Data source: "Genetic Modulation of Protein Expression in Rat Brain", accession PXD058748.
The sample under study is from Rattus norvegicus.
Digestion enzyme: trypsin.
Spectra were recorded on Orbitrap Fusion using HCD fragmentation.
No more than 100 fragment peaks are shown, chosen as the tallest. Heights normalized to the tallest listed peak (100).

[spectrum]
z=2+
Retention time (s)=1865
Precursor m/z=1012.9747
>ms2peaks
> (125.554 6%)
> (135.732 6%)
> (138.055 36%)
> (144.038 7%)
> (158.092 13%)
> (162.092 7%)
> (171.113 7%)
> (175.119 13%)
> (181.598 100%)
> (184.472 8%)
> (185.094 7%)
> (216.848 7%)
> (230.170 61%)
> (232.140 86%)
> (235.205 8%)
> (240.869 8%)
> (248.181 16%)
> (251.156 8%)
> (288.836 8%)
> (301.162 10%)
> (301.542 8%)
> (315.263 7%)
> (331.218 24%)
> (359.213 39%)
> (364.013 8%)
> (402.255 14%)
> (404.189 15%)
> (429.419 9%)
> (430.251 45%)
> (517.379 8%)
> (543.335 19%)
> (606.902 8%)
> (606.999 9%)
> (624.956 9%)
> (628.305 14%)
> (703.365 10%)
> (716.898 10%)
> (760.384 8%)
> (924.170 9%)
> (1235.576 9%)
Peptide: [TMT6plex]-EALC[Carbamidomethyl]GC[Carbamidomethyl]SINVPTM[Oxidation]DGR
Est. probability: 0.90
Other contenders: none found
Formula: C78[13C]4H138N23[15N]O29S3
Bond coverage: 7 of 15
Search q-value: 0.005
From protein: DnaJ (Hsp40) homolog, subfamily B, member 4 (Dnajb4, A0A9K3Y755)
Residues: 260-275
Organism: Rattus norvegicus
Neutral mass: 2023.935 Da
Order taken from the database: C6-D14
Fragment annotation: 158.092 is y1-17; 175.119 is y1; 230.170 is whole tag; 232.140 is y2; 331.218 is a1; 359.213 is b1; 402.255 is a2; 430.251 is b2; 543.335 is b3; 628.305 is y6-64; 703.365 is b4; 760.384 is b5